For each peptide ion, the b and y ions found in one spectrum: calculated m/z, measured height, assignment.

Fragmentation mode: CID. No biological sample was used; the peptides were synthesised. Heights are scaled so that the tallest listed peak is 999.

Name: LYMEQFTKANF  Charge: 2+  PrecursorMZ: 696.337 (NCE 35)
277.155  65 "b2"
280.129  45 "y2"
351.166  30 "y3"
364.192  11 "y6(2+)"
408.195  18 "b3"
428.222  15 "y7(2+)"
479.261  62 "y4"
521.257  30 "b8(2+)"
537.238  41 "b4"
556.776  67 "b9(2+)"
558.263  90 "y9(2+)"
580.309  78 "y5"
613.797  999 "b10(2+)"
665.296  131 "b5"
727.377  70 "y6"
812.365  60 "b6"
855.436  39 "y7"
913.412  66 "b7"
984.479  39 "y8"
1041.507  72 "b8"
1112.544  110 "b9"
1115.519  58 "y9"
1226.587  27 "b10"
1278.582  2 "y10"

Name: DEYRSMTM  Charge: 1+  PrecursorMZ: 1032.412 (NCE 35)
382.146  2 "y3"
408.140  11 "b3"
469.179  2 "y4"
564.241  78 "b4"
625.280  15 "y5"
651.273  22 "b5"
782.314  24 "b6"
788.343  999 "y6"
883.361  56 "b7"
917.386  736 "y7"

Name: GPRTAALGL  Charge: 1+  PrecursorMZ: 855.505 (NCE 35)
311.183  229 "b3"
373.245  35 "y4"
412.230  107 "b4"
444.282  14 "y5"
483.267  134 "b5"
545.329  91 "y6"
554.305  272 "b6"
667.389  478 "b7"
701.430  999 "y7"
724.410  892 "b8"
798.483  244 "y8"